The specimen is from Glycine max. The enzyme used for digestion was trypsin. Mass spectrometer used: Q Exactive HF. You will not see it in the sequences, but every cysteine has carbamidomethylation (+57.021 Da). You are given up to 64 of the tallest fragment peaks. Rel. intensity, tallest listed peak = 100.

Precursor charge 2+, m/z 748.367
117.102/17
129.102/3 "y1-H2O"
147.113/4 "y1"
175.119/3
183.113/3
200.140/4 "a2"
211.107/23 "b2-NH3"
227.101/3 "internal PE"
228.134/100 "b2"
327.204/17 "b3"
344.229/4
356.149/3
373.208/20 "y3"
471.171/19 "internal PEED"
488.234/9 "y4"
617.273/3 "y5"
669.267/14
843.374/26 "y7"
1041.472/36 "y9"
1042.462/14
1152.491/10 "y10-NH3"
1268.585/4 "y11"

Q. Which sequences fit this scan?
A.
  VQVQPTPEEDPEK - 99%